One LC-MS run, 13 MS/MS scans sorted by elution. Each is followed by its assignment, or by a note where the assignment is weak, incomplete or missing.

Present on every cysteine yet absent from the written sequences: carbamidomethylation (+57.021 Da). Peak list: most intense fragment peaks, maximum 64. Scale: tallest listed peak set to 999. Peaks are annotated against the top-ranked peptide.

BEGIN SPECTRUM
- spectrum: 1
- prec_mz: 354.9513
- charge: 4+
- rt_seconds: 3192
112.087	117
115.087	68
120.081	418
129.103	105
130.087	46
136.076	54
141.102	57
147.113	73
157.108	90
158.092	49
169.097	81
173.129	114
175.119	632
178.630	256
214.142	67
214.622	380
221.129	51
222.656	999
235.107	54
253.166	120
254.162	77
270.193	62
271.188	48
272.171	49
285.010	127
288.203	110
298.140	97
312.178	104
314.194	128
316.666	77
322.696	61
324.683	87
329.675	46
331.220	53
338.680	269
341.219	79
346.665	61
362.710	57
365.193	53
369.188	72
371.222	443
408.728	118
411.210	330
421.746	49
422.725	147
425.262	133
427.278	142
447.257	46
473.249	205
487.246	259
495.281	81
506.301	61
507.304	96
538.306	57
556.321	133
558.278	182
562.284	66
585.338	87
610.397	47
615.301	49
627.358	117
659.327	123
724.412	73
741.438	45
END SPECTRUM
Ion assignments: 175.12 = y1, 331.22 = y2, 222.66 = y3²⁺, 322.70 = y5²⁺, 741.44 = y6, 371.22 = y6²⁺, 421.75 = y7²⁺, 495.28 = y8²⁺, 157.11 = b2²⁺, 214.62 = b3²⁺, 338.68 = b5²⁺, 422.73 = b7²⁺, 487.25 = b8²⁺, 158.09 = y1-NH3, 314.19 = y2-NH3, 427.28 = y3-NH3, 214.14 = y3-NH3²⁺, 556.32 = y4-NH3, 627.36 = y5-NH3, 724.41 = y6-NH3, 362.71 = y6-NH3²⁺, 411.21 = b3-NH3, 558.28 = b4-NH3, 659.33 = b5-NH3, 329.68 = b5-H2O²⁺, 141.10 = int PA-CO, 169.10 = int PA, 270.19 = int LR, 298.14 = int PAE, 112.09 = R-NH3 immonium, 120.08 = F immonium
Sequences that fit: {"RRDFTPAELRR": 0.99}
Elemental formula: C60H101N23O17
Matched intensity: 67%
Species: Homo sapiens
Stretches of unproven order: none

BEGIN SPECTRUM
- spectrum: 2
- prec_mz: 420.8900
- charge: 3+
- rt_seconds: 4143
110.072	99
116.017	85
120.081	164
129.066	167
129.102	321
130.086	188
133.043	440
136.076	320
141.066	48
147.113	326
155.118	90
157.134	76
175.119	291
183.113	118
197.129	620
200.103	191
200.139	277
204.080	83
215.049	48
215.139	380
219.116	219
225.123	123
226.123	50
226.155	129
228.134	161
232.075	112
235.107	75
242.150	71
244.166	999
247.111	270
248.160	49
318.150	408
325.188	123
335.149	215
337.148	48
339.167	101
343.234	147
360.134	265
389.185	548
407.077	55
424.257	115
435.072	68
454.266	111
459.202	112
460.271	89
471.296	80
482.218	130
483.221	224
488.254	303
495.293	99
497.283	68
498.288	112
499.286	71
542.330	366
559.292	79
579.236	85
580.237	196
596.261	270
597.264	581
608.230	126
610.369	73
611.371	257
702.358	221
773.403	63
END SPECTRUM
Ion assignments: 147.11 = y1, 244.17 = y2, 343.23 = y3, 471.30 = y4, 542.33 = y5, 702.36 = y6, 773.40 = y7, 247.11 = b2, 318.15 = b3, 389.19 = b4, 488.25 = b5, 559.29 = b6, 129.10 = y1-H2O, 130.09 = y1-NH3, 226.16 = y2-H2O, 454.27 = y4-NH3, 183.11 = b2-CH4SO, 325.19 = b4-CH4SO, 424.26 = b5-CH4SO, 495.29 = b6-CH4SO, 219.12 = a2, 242.15 = int VAA, 360.13 = int CAQ, 459.20 = int CAQV, 133.04 = C(cam) immonium
Sequences that fit: {"M(+15.99)VAAVACAQVPK": 0.90}
Elemental formula: C53H93N15O16S2
Matched intensity: 49%
Species: Homo sapiens
Stretches of unproven order: M1-V2

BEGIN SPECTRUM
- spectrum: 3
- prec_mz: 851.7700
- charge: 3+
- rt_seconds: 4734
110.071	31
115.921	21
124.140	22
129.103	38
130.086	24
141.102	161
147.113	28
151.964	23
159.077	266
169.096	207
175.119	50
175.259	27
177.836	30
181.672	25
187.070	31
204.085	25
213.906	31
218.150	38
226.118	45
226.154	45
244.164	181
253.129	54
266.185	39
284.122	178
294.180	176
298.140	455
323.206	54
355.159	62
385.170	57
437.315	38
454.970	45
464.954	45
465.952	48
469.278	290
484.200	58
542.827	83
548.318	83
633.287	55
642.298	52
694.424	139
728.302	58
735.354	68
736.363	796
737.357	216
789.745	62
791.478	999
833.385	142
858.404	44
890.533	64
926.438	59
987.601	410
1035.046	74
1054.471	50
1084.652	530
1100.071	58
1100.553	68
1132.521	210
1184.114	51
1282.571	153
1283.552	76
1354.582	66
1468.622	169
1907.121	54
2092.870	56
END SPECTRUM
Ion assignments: 147.11 = y1, 244.16 = y2, 469.28 = y4, 694.42 = y6, 791.48 = y7, 890.53 = y8, 987.60 = y9, 1084.65 = y10, 542.83 = y10²⁺, 1035.05 = y19²⁺, 187.07 = b2, 284.12 = b3, 355.16 = b4, 484.20 = b5, 1354.58 = b13, 1468.62 = b14, 129.10 = y1-H2O, 130.09 = y1-NH3, 226.15 = y2-H2O, 159.08 = a2, 141.10 = int AP-CO, 169.10 = int AP, 226.12 = int PQ, 294.18 = int PPV, 298.14 = int PAE, 323.21 = int PPK, 385.17 = int PAES, 548.32 = int PPKPQ, 110.07 = H immonium
Sequences that fit: {"DAPAESVAYHAQNNPPVPPKPQPK via the M+1 peak": 0.90}
Elemental formula: C114H174N32O35
Matched intensity: 63%
Species: Homo sapiens
Stretches of unproven order: D1-A2, S6-N13, P19-K20, P21-Q22

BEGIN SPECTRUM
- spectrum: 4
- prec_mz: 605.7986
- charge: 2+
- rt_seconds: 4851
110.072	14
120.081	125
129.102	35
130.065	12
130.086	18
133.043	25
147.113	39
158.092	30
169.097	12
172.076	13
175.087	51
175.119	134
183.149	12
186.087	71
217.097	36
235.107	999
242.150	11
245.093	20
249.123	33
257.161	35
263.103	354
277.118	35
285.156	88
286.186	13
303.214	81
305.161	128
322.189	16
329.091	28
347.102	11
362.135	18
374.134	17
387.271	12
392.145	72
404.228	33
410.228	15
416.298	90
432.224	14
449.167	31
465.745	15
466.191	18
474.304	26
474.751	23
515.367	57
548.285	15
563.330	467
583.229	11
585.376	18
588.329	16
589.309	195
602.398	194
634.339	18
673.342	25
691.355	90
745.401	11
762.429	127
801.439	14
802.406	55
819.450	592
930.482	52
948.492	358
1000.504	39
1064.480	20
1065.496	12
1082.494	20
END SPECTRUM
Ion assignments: 147.11 = y1, 303.21 = y2, 416.30 = y3, 515.37 = y4, 602.40 = y5, 762.43 = y6, 819.45 = y7, 410.23 = y7²⁺, 948.49 = y8, 474.75 = y8²⁺, 548.29 = y9²⁺, 263.10 = b2, 392.15 = b3, 449.17 = b4, 1064.48 = b9, 129.10 = y1-H2O, 130.09 = y1-NH3, 286.19 = y2-NH3, 585.38 = y5-NH3, 745.40 = y6-NH3, 801.44 = y7-H2O, 930.48 = y8-H2O, 465.75 = y8-H2O²⁺, 245.09 = b2-H2O, 374.13 = b3-H2O, 235.11 = a2, 249.12 = int FE-CO, 277.12 = int FE, 329.09 = int EGC-H2O, 347.10 = int EGC, 120.08 = F immonium, 133.04 = C(cam) immonium
Sequences that fit: {"DFEGCSVLRK": 0.99}
Elemental formula: C51H83N15O17S
Matched intensity: 67%
Species: Homo sapiens
Stretches of unproven order: none

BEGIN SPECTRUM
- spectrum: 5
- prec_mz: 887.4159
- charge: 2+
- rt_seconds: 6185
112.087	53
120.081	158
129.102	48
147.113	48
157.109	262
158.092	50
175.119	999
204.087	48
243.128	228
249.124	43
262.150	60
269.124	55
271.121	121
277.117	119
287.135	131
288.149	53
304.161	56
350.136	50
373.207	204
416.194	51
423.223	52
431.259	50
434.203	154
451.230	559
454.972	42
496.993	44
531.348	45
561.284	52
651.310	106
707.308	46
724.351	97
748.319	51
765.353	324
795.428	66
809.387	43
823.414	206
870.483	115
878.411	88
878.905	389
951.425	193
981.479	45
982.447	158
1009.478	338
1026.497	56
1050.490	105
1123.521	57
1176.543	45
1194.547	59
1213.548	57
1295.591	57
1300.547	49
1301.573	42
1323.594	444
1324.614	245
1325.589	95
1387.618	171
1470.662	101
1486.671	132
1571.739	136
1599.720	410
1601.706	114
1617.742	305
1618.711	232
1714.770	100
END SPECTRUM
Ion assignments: 175.12 = y1, 304.16 = y2, 451.23 = y3, 651.31 = y5, 765.35 = y6, 951.43 = y8, 1050.49 = y9, 1213.55 = y10, 1387.62 = y12, 1486.67 = y13, 1617.74 = y14, 288.15 = b2, 561.28 = b5, 724.35 = b6, 823.41 = b7, 1009.48 = b9, 1123.52 = b10, 1194.55 = b11, 1323.59 = b12, 1470.66 = b13, 1599.72 = b14, 157.11 = y1-H2O, 158.09 = y1-NH3, 287.14 = y2-NH3, 434.20 = y3-NH3, 748.32 = y6-NH3, 271.12 = b2-NH3, 707.31 = b6-NH3, 1176.54 = b11-H2O, 981.48 = a9, 878.41 = p-H2O²⁺, 878.91 = p-NH3²⁺, 249.12 = int EF-CO, 277.12 = int EF, 112.09 = R-NH3 immonium, 120.08 = F immonium
Sequences that fit: {"RMVSSYVGENAEFER": 0.99}
Elemental formula: C75H116N22O26S
Matched intensity: 72%
Species: Homo sapiens
Stretches of unproven order: G8-E9

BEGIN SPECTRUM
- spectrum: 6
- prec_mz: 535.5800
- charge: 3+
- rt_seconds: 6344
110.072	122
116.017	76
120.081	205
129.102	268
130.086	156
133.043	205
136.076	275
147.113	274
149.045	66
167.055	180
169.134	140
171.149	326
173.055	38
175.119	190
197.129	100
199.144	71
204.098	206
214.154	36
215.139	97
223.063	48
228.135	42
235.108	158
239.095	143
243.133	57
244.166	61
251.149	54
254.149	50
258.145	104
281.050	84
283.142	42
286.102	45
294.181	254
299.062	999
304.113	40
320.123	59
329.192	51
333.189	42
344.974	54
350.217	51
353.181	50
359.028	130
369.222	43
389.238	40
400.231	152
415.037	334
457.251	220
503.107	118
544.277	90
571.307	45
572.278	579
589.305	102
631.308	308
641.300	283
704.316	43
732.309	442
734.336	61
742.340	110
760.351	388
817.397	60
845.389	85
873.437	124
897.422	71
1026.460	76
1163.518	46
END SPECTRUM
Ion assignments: 147.11 = y1, 294.18 = y2, 544.28 = y4, 631.31 = y5, 760.35 = y6, 873.44 = y7, 329.19 = b3, 400.23 = b4, 457.25 = b5, 572.28 = b6, 732.31 = b7, 845.39 = b8, 129.10 = y1-H2O, 130.09 = y1-NH3, 742.34 = y6-H2O, 704.32 = a7, 817.40 = a8, 286.10 = int ESS-H2O, 304.11 = int ESS, 120.08 = F immonium, 133.04 = C(cam) immonium, 136.08 = Y immonium
Sequences that fit: {"RATAGDCLESSYFK": 0.90}
Elemental formula: C68H105N19O24S
Matched intensity: 46%
Species: Homo sapiens
Stretches of unproven order: R1-T3, S11-Y12

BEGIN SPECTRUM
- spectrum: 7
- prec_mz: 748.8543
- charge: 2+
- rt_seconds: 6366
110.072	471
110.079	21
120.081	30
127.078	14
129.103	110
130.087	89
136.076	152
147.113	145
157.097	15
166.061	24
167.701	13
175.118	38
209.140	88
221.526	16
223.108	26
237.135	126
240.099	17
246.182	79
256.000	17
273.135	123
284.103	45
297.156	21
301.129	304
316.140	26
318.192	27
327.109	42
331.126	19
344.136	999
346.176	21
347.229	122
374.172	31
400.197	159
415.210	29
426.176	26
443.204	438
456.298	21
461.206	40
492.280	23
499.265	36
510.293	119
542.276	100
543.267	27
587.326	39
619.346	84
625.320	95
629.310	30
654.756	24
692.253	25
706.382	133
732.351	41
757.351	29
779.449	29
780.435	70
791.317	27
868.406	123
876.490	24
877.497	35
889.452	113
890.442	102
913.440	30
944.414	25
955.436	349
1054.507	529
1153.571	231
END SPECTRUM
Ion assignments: 147.11 = y1, 246.18 = y2, 347.23 = y3, 510.29 = y4, 625.32 = y5, 868.41 = y8, 955.44 = y9, 1054.51 = y10, 1153.57 = y11, 344.14 = b2, 443.20 = b3, 542.28 = b4, 629.31 = b5, 129.10 = y1-H2O, 130.09 = y1-NH3, 492.28 = y4-H2O, 316.14 = a2, 415.21 = a3, 209.14 = int HV-CO, 237.14 = int HV, 331.13 = int SGAD, 110.07 = H immonium, 136.08 = Y immonium
Sequences that fit: {"(+43.01)-YHVVSGADDYTVK": 0.99}
Elemental formula: C66H97N17O23
Matched intensity: 69%
Species: Homo sapiens
Stretches of unproven order: Y1-H2, G6-D8

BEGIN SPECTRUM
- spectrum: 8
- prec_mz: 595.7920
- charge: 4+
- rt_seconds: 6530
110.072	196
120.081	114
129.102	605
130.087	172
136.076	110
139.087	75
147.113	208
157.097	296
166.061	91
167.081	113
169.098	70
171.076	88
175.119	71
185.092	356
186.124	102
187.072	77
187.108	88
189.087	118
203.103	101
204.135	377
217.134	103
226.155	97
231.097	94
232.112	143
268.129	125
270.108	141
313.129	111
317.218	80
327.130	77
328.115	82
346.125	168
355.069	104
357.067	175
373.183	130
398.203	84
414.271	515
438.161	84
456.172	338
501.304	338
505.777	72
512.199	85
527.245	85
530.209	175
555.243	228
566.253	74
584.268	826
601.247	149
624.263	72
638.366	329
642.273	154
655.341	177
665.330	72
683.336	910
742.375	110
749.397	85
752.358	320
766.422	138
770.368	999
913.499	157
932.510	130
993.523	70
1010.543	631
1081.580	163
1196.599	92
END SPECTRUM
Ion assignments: 147.11 = y1, 204.14 = y2, 317.22 = y3, 414.27 = y4, 501.30 = y5, 638.37 = y6, 766.42 = y7, 1010.54 = y9, 505.78 = y9²⁺, 1081.58 = y10, 1196.60 = y11, 226.16 = b2, 398.20 = b4, 584.27 = b6, 683.34 = b7, 770.37 = b8, 129.10 = y1-H2O, 130.09 = y1-NH3, 186.12 = y2-H2O, 187.11 = y2-NH3, 749.40 = y7-NH3, 993.52 = y9-NH3, 566.25 = b6-H2O, 665.33 = b7-H2O, 752.36 = b8-H2O, 655.34 = a7, 742.38 = a8, 157.10 = int SP-CO, 167.08 = int SP-H2O, 169.10 = int AP, 171.08 = int ST-H2O, 185.09 = int SP, 187.07 = int GE, 189.09 = int ST, 203.10 = int TE-CO, 231.10 = int TE, 270.11 = int PGD, 327.13 = int PGDG, 328.12 = int TED-H2O, 346.13 = int TED, 456.17 = int PGDGE, 530.21 = int PSTED, 555.24 = int PGDGEV, 601.25 = int PSTEDA, 110.07 = H immonium, 120.08 = F immonium
Sequences that fit: {"KPGDGEVSPSTEDAPFQHSPLGK": 0.99}
Elemental formula: C103H158N28O37
Matched intensity: 84%
Species: Homo sapiens
Stretches of unproven order: K1-P2, G3-D4, G5-E6, P9-E12, P15-F16

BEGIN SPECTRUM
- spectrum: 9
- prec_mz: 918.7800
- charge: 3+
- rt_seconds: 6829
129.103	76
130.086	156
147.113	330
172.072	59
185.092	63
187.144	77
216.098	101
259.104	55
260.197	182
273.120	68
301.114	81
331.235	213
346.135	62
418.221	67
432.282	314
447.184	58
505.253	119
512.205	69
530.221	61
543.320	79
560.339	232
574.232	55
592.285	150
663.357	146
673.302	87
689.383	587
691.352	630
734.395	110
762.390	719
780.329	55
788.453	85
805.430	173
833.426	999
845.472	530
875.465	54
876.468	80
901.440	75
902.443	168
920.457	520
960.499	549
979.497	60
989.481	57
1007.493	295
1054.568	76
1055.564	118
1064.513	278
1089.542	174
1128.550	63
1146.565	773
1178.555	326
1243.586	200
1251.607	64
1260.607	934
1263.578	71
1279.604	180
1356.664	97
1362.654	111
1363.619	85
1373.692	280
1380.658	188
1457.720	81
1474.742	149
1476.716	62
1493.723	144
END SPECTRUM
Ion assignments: 147.11 = y1, 260.20 = y2, 331.24 = y3, 432.28 = y4, 560.34 = y5, 689.38 = y6, 788.45 = y7, 845.47 = y8, 960.50 = y9, 1089.54 = y10, 1146.57 = y11, 1260.61 = y12, 1373.69 = y13, 1474.74 = y14, 418.22 = b3, 505.25 = b4, 592.29 = b5, 691.35 = b6, 762.39 = b7, 833.43 = b8, 920.46 = b9, 1007.49 = b10, 1064.51 = b11, 1178.56 = b12, 1279.60 = b13, 1380.66 = b14, 1493.72 = b15, 129.10 = y1-H2O, 130.09 = y1-NH3, 543.32 = y5-NH3, 1128.55 = y11-H2O, 1243.59 = y12-NH3, 1356.66 = y13-NH3, 1457.72 = y14-NH3, 902.44 = b9-H2O, 989.48 = b10-H2O, 1363.62 = b14-NH3, 1476.72 = b15-NH3, 663.36 = a6, 734.40 = a7, 805.43 = a8, 979.50 = a10, 1251.61 = a13, 172.07 = int GN, 216.10 = int NT, 259.10 = int SGN, 273.12 = int GNT, 301.11 = int NGE, 346.14 = int SSGN
Sequences that fit: {"RNFSSVAASSGNTTLNGEDGVEQTAIK via the M+1 peak": 0.90}
Elemental formula: C113H185N35O45
Matched intensity: 92%
Species: Homo sapiens
Stretches of unproven order: R1-F3

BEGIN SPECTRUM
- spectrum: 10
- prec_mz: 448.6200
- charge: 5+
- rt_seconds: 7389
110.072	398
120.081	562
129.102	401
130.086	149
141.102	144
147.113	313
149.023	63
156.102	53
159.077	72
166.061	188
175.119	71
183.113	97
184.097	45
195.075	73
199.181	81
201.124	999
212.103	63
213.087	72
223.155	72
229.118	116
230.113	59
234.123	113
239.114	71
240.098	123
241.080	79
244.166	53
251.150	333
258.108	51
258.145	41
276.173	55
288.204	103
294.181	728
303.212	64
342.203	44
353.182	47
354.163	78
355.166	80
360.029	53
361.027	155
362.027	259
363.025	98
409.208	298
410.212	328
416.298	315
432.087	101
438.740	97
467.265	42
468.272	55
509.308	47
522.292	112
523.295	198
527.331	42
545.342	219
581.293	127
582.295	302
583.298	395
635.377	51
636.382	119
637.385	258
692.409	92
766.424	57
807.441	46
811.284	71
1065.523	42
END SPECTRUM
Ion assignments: 147.11 = y1, 303.21 = y2, 416.30 = y3, 545.34 = y4, 692.41 = y5, 1065.52 = y8, 229.12 = b2, 342.20 = b3, 807.44 = b8, 129.10 = y1-H2O, 130.09 = y1-NH3, 527.33 = y4-H2O, 201.12 = a2, 258.15 = int TGV, 110.07 = H immonium, 120.08 = F immonium
Sequences that fit: {"DLIHTGVAN(+0.98)DHEEDFELRK": 0.80, "DLIHTGVANDHEEDFELRK via the M+1 peak": 0.15}
Species: Homo sapiens

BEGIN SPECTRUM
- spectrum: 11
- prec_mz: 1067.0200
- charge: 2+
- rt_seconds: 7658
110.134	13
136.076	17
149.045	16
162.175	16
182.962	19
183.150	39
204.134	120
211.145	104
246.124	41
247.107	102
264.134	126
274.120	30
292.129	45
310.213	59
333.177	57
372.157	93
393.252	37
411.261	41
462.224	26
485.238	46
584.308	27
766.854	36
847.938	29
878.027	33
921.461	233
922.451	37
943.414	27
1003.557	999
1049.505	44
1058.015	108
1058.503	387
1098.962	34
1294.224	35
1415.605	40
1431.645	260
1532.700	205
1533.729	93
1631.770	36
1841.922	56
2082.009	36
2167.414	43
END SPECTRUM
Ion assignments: 204.13 = y2, 333.18 = y3, 462.22 = y4, 1431.65 = y12, 1532.70 = y13, 766.85 = y13²⁺, 1631.77 = y14, 1841.92 = y16, 921.46 = y16²⁺, 292.13 = b2, 274.12 = b2-H2O, 372.16 = b3-NH3, 485.24 = b4-NH3, 584.31 = b5-NH3, 264.13 = a2, 1058.02 = p-H2O²⁺, 1058.50 = p-NH3²⁺, 183.15 = int PL-CO, 211.15 = int PL, 310.21 = int PLV, 411.26 = int PLVT, 136.08 = Y immonium
Sequences that fit: {"QYPLVTPNEERNVMEEGK": 0.90}
Elemental formula: C91H145N25O32S
Matched intensity: 56%
Species: Homo sapiens
Stretches of unproven order: Q1-Y2, P3-L4, P7-M14, G17-K18

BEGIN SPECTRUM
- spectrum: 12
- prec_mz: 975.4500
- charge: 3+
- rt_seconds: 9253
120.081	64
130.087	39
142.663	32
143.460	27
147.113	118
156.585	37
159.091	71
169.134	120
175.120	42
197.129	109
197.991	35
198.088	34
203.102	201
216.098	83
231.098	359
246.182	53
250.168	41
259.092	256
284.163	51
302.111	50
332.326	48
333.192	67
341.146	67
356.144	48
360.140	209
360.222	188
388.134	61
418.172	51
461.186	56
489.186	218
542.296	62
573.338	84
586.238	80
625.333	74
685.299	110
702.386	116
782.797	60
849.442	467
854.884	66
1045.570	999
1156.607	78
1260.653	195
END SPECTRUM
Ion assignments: 147.11 = y1, 246.18 = y2, 360.22 = y3, 573.34 = y5, 702.39 = y6, 849.44 = y7, 1045.57 = y9, 1260.65 = y11, 231.10 = b2, 360.14 = b3, 489.19 = b4, 586.24 = b5, 685.30 = b6, 130.09 = y1-NH3, 1156.61 = y10-NH3, 203.10 = a2, 461.19 = a4, 169.13 = int PV-CO, 197.13 = int PV, 198.09 = int QS-H2O, 216.10 = int QS, 259.09 = int EE, 284.16 = int PVS, 302.11 = int WD, 356.14 = int EEP, 388.13 = int EEE, 418.17 = int SGSW, 120.08 = F immonium, 159.09 = W immonium
Sequences that fit: {"TEEEPVSGSSGSWDQSSQPVFENVNVK via the M+1 peak": 0.90}
Elemental formula: C124H187N33O49
Matched intensity: 87%
Species: Homo sapiens
Stretches of unproven order: T1-E2, S7-S16, S17-Q18, P19-V20, N23-V24

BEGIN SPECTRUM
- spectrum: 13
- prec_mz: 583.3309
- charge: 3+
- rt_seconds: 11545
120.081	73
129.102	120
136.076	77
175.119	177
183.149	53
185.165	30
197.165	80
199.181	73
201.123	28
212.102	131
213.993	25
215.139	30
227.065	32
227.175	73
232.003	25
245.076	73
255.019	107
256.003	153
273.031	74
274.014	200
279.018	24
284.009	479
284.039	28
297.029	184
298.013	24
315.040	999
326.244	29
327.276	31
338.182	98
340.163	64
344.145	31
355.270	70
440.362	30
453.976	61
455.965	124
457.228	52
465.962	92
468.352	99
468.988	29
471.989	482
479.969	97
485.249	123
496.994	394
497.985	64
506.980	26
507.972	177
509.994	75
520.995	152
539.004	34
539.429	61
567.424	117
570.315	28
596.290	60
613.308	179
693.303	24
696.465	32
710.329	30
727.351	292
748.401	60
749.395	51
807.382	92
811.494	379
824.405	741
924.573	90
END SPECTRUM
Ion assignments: 175.12 = y1, 338.18 = y2, 485.25 = y3, 613.31 = y4, 727.35 = y5, 824.41 = y6, 355.27 = b3, 468.35 = b4, 567.42 = b5, 696.47 = b6, 811.49 = b7, 924.57 = b8, 710.33 = y5-NH3, 807.38 = y6-NH3, 327.28 = a3, 440.36 = a4, 539.43 = a5, 326.24 = int ILV, 340.16 = int PNQ, 344.15 = int VED, 457.23 = int LVED, 120.08 = F immonium, 136.08 = Y immonium
Sequences that fit: {"KIILVEDLPNQFYR": 0.99}
Elemental formula: C82H130N20O22
Matched intensity: 37%
Species: Homo sapiens
Stretches of unproven order: K1-I3

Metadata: The origin of the sample is Homo sapiens. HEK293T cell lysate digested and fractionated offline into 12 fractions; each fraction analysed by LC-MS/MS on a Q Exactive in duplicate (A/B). Experimental condition: strain: HEK293T; material: cells; method: Q Exactive, data-dependent MS/MS. The digesting enzyme was trypsin. Dissociation method: HCD.